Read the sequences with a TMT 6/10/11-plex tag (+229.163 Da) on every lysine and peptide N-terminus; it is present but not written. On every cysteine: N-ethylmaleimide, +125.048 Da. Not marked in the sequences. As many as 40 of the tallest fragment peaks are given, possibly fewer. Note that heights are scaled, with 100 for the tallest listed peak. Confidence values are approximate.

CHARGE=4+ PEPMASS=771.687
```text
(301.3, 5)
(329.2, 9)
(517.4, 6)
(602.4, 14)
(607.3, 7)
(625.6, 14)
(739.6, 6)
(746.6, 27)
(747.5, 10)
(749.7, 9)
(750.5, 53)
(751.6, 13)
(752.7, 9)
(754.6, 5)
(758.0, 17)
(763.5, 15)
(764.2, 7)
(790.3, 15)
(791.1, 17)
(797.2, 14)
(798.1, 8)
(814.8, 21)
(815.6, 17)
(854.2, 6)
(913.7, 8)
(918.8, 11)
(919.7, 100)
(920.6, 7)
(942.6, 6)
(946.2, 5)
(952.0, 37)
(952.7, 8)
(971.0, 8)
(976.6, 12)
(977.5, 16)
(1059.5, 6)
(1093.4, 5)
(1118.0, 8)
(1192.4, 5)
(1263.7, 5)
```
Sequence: VPVILVGNKVDLESEREVSSNEGR (0.90)
Modifications: only the fixed ones
Formula: C127[13C]8H229N35[15N]2O44
Cleavages seen: 6 of 23
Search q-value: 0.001
From protein: Ras-related protein Rap-2a (Rap2a, Q80ZJ1)
Precursor neutral mass: 3082.719 Da
Order taken from the database: P2-V6, G7-D11, L12-E13, S14-E15, R16-E22, G23-R24
What each peak is:
```text
(301.3, 5) "a1"
(329.2, 9) "b1"
(517.4, 6) "y9^2+"
(602.4, 14) "unknown"
(607.3, 7) "unknown"
(625.6, 14) "y11^2+"
(739.6, 6) "unknown"
(746.6, 27) "y13^2+"
(747.5, 10) "unknown"
(749.7, 9) "unknown"
(750.5, 53) "unknown"
(751.6, 13) "unknown"
(752.7, 9) "unknown"
(754.6, 5) "unknown"
(758.0, 17) "unknown"
(763.5, 15) "unknown"
(764.2, 7) "unknown"
(790.3, 15) "unknown"
(791.1, 17) "unknown"
(797.2, 14) "b11^2+"
(798.1, 8) "unknown"
(814.8, 21) "unknown"
(815.6, 17) "unknown"
(854.2, 6) "unknown"
(913.7, 8) "unknown"
(918.8, 11) "unknown"
(919.7, 100) "unknown"
(920.6, 7) "unknown"
(942.6, 6) "unknown"
(946.2, 5) "unknown"
(952.0, 37) "b22^3+"
(952.7, 8) "b14-H2O^2+"
(971.0, 8) "unknown"
(976.6, 12) "unknown"
(977.5, 16) "unknown"
(1059.5, 6) "unknown"
(1093.4, 5) "unknown"
(1118.0, 8) "y18^2+"
(1192.4, 5) "unknown"
(1263.7, 5) "unknown"
```

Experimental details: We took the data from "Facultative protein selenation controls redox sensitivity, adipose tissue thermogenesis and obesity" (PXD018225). The biological material was derived from Mus musculus. Proteins were digested with trypsin. Instrument: LTQ Orbitrap Velos; fragmentation: CID. Fragment masses are of low resolution, good to about 0.5 m/z.